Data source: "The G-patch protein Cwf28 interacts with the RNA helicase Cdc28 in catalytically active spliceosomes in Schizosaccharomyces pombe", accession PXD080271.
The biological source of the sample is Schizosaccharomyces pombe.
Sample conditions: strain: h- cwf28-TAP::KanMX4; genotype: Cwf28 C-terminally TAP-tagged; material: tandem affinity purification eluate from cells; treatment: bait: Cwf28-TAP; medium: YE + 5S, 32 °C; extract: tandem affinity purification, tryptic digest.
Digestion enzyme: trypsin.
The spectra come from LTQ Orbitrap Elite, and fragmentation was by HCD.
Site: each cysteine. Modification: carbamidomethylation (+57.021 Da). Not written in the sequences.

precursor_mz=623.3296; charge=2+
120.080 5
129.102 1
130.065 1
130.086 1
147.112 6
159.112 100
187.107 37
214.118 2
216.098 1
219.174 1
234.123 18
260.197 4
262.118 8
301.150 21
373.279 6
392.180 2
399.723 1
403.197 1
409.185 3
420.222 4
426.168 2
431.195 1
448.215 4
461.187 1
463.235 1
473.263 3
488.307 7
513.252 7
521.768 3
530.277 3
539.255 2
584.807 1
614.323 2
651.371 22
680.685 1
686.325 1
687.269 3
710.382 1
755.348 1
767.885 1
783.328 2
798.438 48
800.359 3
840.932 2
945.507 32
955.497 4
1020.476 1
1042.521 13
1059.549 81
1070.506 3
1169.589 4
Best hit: SVNFFYDLLK
Confidence: 99%
Mods: none; Chemical formula: C61H88N12O16; Explained intensity: 90%; Cleavages seen: 8 of 9; Protein: Large ribosomal subunit protein uL22B (rpl1702, O59794); Residues: 87-96; Species: Schizosaccharomyces pombe; Precursor neutral mass: 1244.645 Da
Identified fragments:
mz,ion
120.080,imm(F)
129.102,y1-H2O
130.086,y1-NH3
147.112,y1
159.112,a2
187.107,b2
214.118,internal VN
234.123,internal NF-CO
260.197,y2
262.118,internal NF
301.150,b3
373.279,y3
392.180,internal YDL
399.723,y6^2+
409.185,internal NFF
420.222,a4
426.168,internal FYD
431.195,b4-NH3
448.215,b4
488.307,y4
521.768,y8-NH3^2+
530.277,y8^2+
614.323,precursor-H2O^2+
651.371,y5
798.438,y6
945.507,y7
1042.521,y8-NH3
1059.549,y8